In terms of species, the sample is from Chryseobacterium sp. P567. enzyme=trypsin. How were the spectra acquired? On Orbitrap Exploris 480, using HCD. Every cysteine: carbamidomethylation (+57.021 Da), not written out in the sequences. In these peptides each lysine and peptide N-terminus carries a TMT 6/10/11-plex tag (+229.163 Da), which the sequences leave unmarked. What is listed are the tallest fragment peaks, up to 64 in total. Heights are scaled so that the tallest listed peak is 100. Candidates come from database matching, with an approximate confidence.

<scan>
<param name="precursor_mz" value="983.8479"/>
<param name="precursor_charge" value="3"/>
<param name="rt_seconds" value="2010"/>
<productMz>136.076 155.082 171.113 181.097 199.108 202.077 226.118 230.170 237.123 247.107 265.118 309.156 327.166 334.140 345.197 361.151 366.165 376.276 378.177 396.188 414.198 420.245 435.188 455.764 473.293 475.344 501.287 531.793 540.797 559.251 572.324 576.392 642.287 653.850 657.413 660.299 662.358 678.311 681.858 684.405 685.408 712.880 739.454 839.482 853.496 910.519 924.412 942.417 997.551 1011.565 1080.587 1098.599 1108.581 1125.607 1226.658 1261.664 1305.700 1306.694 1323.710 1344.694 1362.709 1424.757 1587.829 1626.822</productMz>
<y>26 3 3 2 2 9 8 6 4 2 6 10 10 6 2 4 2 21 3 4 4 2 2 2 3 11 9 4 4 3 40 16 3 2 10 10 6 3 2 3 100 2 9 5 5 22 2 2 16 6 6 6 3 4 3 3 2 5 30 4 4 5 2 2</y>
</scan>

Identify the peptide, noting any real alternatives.
DGVAIPGATSYTYTPTQSGNYTVK
How sure: confident

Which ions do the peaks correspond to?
{"immonium Y": 136.076, "int(PG)": 155.082, "int(VA)": 171.113, "int(TP-H2O)": 181.097, "int(TP)": 199.108, "int(PGA)": 226.118, "tag ion": 230.170, "int(YT-CO)": 237.123, "int(YT-H2O)": 247.107, "int(YT)": 265.118, "int(PTQ-H2O)": 309.156, "int(PTQ)": 327.166, "b1": 345.197, "int(TYT)": 366.165, "y1": 376.276, "int(PTQS)": 414.198, "y6^2+": 455.764, "a3": 473.293, "y2": 475.344, "b3": 501.287, "b4": 572.324, "y3": 576.392, "y10-NH3^2+": 653.850, "a5": 657.413, "y10^2+": 662.358, "b5": 685.408, "y11^2+": 712.880, "y4": 739.454, "b7": 839.482, "y5": 853.496, "b8": 910.519, "y7": 997.551, "b9": 1011.565, "b10-H2O": 1080.587, "b10": 1098.599, "y8-NH3": 1108.581, "y8": 1125.607, "y9": 1226.658, "b11": 1261.664, "y10-H2O": 1305.700, "y10-NH3": 1306.694, "y10": 1323.710, "b12-H2O": 1344.694, "b12": 1362.709, "y11": 1424.757, "y12": 1587.829, "b14": 1626.822}

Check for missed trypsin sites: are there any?
None present.